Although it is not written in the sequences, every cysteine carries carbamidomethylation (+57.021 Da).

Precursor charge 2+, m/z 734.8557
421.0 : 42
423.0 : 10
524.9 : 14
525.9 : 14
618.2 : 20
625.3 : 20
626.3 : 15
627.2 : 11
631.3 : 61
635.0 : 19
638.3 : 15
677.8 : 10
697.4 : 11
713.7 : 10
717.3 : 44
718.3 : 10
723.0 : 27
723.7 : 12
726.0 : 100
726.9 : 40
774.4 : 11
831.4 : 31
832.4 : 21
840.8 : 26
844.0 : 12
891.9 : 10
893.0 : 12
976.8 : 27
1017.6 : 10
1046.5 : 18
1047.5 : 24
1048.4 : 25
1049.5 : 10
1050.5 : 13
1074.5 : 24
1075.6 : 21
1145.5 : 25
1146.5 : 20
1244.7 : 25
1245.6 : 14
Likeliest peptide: HSVAGWGGVGGGGAGSR
Confidence: high
Modifications: none
Molecular formula: C61H93N23O20
Precursor mass error: +0.1 ppm
Matched intensity: 41%
Bonds covered: 7 of 16
Taxon: Chlamydomonas reinhardtii
Precursor neutral mass: 1467.697 Da
Residues the ladder does not order: H1-S2, G5-W6, G10-R17
Interpreted peaks: y8 at 618.2 | b6 at 638.3 | y9 at 717.3 | y9 iso1 at 718.3 | precursor-H2O²⁺ at 726.0 | y10 at 774.4 | y11 at 831.4 | y13 at 1074.5 | y13 iso1 at 1075.6 | y14 at 1145.5 | y14 iso1 at 1146.5 | y15 at 1244.7 | y15 iso1 at 1245.6

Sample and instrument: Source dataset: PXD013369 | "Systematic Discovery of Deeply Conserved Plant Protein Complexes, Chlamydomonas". The biological source of the sample is Chlamydomonas reinhardtii. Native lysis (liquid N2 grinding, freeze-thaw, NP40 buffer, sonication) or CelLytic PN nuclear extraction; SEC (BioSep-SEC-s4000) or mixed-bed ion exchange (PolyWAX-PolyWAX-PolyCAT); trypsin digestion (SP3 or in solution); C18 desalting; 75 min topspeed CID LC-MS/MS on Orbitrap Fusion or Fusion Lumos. Sample conditions: run type: fraction series; strain: UTEX 2337 (cell wall-less); material: whole cells; extract: nuclear extract (CelLytic PN kit); method: size exclusion fractionation (BioSep-SEC-s4000), Orbitrap Fusion; fraction: 14. Proteins were proteolysed with trypsin. MS2 resolution: low (0.5 m/z tolerance).